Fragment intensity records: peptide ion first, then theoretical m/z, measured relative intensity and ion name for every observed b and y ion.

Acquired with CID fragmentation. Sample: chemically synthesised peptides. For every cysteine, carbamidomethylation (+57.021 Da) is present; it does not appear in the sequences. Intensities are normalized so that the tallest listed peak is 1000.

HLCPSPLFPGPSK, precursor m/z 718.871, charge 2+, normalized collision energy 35
-----
m/z 234.14: 20 = y2,
m/z 251.15: 250 = b2,
m/z 331.20: 30 = y3,
m/z 388.22: 40 = y4,
m/z 411.18: 100 = b3,
m/z 485.27: 430 = y5,
m/z 508.23: 10 = b4,
m/z 513.78: 20 = y10++,
m/z 525.27: 10 = b9++,
m/z 593.80: 80 = y11++,
m/z 595.27: 30 = b5,
m/z 602.30: 20 = b11++,
m/z 632.34: 90 = y6,
m/z 645.82: 10 = b12++,
m/z 650.34: 20 = y12++,
m/z 692.32: 40 = b6,
m/z 805.40: 70 = b7,
m/z 842.48: 80 = y8,
m/z 929.51: 30 = y9,
m/z 952.47: 490 = b8,
m/z 1026.56: 1000 = y10,
m/z 1049.52: 20 = b9,
m/z 1106.55: 40 = b10,
m/z 1186.59: 990 = y11,
m/z 1290.63: 20 = b12,
m/z 1299.68: 70 = y12
-----

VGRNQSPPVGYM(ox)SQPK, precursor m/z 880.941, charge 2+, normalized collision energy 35
-----
m/z 555.30: 143 = b5,
m/z 642.33: 1000 = b6,
m/z 759.36: 286 = b14++,
m/z 826.38: 428 = y7,
m/z 831.41: 143 = y15++,
m/z 836.44: 286 = b8,
m/z 935.51: 714 = b9,
m/z 992.53: 143 = b10,
m/z 1119.55: 857 = y10,
m/z 1155.59: 286 = b11,
m/z 1206.58: 143 = y11,
m/z 1302.63: 143 = b12,
m/z 1517.72: 857 = b14
-----

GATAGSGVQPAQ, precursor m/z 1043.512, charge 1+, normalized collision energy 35
-----
m/z 315.17: 52 = y3,
m/z 443.22: 293 = y4,
m/z 599.31: 52 = y6,
m/z 601.29: 207 = b8,
m/z 686.35: 86 = y7,
m/z 729.35: 1000 = b9,
m/z 743.37: 276 = y8,
m/z 814.41: 155 = y9,
m/z 826.41: 52 = b10,
m/z 897.44: 517 = b11,
m/z 915.45: 190 = y10
-----

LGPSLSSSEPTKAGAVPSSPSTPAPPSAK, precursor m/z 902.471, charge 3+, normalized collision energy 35
-----
m/z 468.28: 30 = b5,
m/z 499.29: 70 = y5,
m/z 520.27: 20 = y11++,
m/z 555.31: 10 = b6,
m/z 612.32: 360 = y13++,
m/z 642.35: 20 = b7,
m/z 656.84: 20 = b14++,
m/z 661.85: 70 = y14++,
m/z 667.38: 110 = y7,
m/z 692.36: 150 = b15++,
m/z 729.38: 40 = b8,
m/z 741.89: 540 = b16++,
m/z 768.43: 30 = y8,
m/z 790.42: 30 = b17++,
m/z 833.94: 40 = b18++,
m/z 855.46: 20 = y9,
m/z 858.42: 150 = b9,
m/z 877.45: 130 = b19++,
m/z 924.50: 70 = y20++,
m/z 925.98: 20 = b20++,
m/z 952.51: 280 = y10,
m/z 969.49: 10 = b21++,
m/z 1020.02: 40 = b22++,
m/z 1032.53: 30 = y22++,
m/z 1039.54: 60 = y11,
m/z 1056.52: 30 = b11,
m/z 1076.05: 40 = y23++,
m/z 1104.06: 70 = b24++,
m/z 1119.57: 110 = y24++,
m/z 1126.57: 60 = y12,
m/z 1176.11: 20 = y25++,
m/z 1223.63: 1000 = y13,
m/z 1255.65: 10 = b13,
m/z 1280.15: 10 = b28++,
m/z 1312.67: 20 = b14,
m/z 1322.70: 20 = y14,
m/z 1383.71: 40 = b15,
m/z 1482.78: 310 = b16
-----

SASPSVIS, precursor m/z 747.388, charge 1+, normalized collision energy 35
-----
m/z 318.20: 10 = y3,
m/z 430.19: 10 = b5,
m/z 502.29: 640 = y5,
m/z 529.26: 610 = b6,
m/z 589.32: 250 = y6,
m/z 642.35: 1000 = b7
-----

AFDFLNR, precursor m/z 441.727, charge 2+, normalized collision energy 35
-----
m/z 175.12: 10 = y1,
m/z 219.11: 300 = b2,
m/z 289.16: 100 = y2,
m/z 334.14: 190 = b3,
m/z 402.25: 170 = y3,
m/z 406.21: 70 = y6++,
m/z 481.21: 70 = b4,
m/z 549.31: 220 = y4,
m/z 594.29: 70 = b5,
m/z 664.34: 1000 = y5
-----

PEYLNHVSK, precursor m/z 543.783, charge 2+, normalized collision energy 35
-----
m/z 227.10: 410 = b2,
m/z 234.14: 150 = y2,
m/z 333.21: 100 = y3,
m/z 377.68: 20 = b6++,
m/z 390.17: 200 = b3,
m/z 427.21: 30 = b7++,
m/z 430.73: 80 = y7++,
m/z 470.27: 160 = y4,
m/z 495.26: 120 = y8++,
m/z 503.25: 40 = b4,
m/z 584.32: 280 = y5,
m/z 617.29: 50 = b5,
m/z 697.40: 290 = y6,
m/z 754.35: 120 = b6,
m/z 853.42: 320 = b7,
m/z 860.46: 1000 = y7,
m/z 940.45: 140 = b8,
m/z 989.51: 170 = y8
-----

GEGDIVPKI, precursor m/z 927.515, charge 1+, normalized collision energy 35
-----
m/z 357.25: 1000 = y3,
m/z 359.12: 60 = b4,
m/z 456.32: 140 = y4,
m/z 472.20: 50 = b5,
m/z 569.40: 170 = y5,
m/z 571.27: 200 = b6,
m/z 668.33: 20 = b7,
m/z 684.43: 10 = y6,
m/z 741.45: 190 = y7,
m/z 796.42: 80 = b8
-----

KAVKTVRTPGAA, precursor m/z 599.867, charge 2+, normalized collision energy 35
-----
m/z 200.14: 20 = b2,
m/z 218.11: 20 = y3,
m/z 299.21: 140 = b3,
m/z 315.17: 100 = y4,
m/z 392.26: 20 = b7++,
m/z 416.21: 80 = y5,
m/z 427.30: 210 = b4,
m/z 442.79: 60 = b8++,
m/z 450.77: 180 = y9++,
m/z 491.31: 150 = b9++,
m/z 500.30: 270 = y10++,
m/z 519.82: 160 = b10++,
m/z 528.35: 90 = b5,
m/z 535.82: 630 = y11++,
m/z 555.34: 420 = b11++,
m/z 572.32: 220 = y6,
m/z 627.42: 40 = b6,
m/z 671.38: 310 = y7,
m/z 772.43: 1000 = y8,
m/z 783.52: 70 = b7,
m/z 884.57: 80 = b8,
m/z 900.53: 430 = y9,
m/z 981.62: 20 = b9,
m/z 999.59: 250 = y10,
m/z 1070.63: 190 = y11
-----

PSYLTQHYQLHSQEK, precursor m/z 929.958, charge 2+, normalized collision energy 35
-----
m/z 348.16: 80 = b3,
m/z 404.21: 50 = y3,
m/z 414.21: 20 = b7++,
m/z 461.24: 90 = b4,
m/z 491.25: 300 = y4,
m/z 495.74: 40 = b8++,
m/z 559.77: 50 = b9++,
m/z 562.29: 90 = b5,
m/z 585.29: 20 = y9++,
m/z 628.30: 400 = y5,
m/z 649.32: 30 = y10++,
m/z 684.84: 90 = b11++,
m/z 690.35: 110 = b6,
m/z 699.84: 50 = y11++,
m/z 728.35: 250 = b12++,
m/z 741.39: 420 = y6,
m/z 756.38: 210 = y12++,
m/z 792.38: 210 = b13++,
m/z 827.40: 250 = b7,
m/z 837.92: 400 = y13++,
m/z 856.90: 1000 = b14++,
m/z 869.45: 250 = y7,
m/z 881.43: 190 = y14++,
m/z 990.47: 230 = b8,
m/z 1032.51: 560 = y8,
m/z 1118.53: 500 = b9,
m/z 1169.57: 580 = y9,
m/z 1231.61: 470 = b10,
m/z 1297.63: 120 = y10,
m/z 1368.67: 520 = b11,
m/z 1398.68: 410 = y11,
m/z 1455.70: 150 = b12,
m/z 1511.76: 80 = y12,
m/z 1583.76: 70 = b13
-----